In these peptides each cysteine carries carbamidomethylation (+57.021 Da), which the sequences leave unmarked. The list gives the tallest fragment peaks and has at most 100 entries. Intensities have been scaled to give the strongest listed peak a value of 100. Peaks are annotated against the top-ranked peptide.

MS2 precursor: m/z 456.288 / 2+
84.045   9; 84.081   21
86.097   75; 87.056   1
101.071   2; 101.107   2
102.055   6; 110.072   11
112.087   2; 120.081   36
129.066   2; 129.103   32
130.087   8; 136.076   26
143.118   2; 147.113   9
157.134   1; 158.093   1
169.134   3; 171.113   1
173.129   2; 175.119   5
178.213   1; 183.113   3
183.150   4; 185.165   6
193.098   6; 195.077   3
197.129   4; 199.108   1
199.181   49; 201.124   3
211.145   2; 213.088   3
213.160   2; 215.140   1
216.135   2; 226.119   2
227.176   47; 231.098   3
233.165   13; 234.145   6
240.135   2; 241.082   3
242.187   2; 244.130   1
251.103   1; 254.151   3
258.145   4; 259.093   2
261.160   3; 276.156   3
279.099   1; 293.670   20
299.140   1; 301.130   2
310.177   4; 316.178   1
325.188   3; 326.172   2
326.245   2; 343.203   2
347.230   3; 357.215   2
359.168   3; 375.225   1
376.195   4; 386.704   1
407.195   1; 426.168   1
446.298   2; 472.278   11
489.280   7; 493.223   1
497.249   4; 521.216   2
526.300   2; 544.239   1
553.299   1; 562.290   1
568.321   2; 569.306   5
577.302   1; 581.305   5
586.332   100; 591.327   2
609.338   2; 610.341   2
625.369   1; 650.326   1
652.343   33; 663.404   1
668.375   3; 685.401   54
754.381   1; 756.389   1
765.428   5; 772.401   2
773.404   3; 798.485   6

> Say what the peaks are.
84.081 is K-NH3 immonium | 86.097 is L/I immonium | 101.107 is K immonium | 112.087 is R-NH3 immonium | 158.093 is y1-NH3 | 169.134 is int. VP-CO | 175.119 is y1 | 185.165 is int. IV-CO | 197.129 is int. VP | 199.181 is a2 | 213.160 is int. IV | 227.176 is b2 | 293.670 is y5^2 | 326.245 is b3 | 343.203 is y6^2 | 489.280 is y4 | 569.306 is y5-NH3 | 586.332 is y5 | 668.375 is y6-NH3 | 685.401 is y6 | 798.485 is y7

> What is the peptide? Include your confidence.
IIVPKAN[Deamidated]R
Confidence: 99%

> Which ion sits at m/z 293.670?
Ion: y5^2. m/z: 293.670. Corresponds to the last 5 residues (PKANR), charge 2+.

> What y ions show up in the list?
y1, y4, y5, y6 and y7.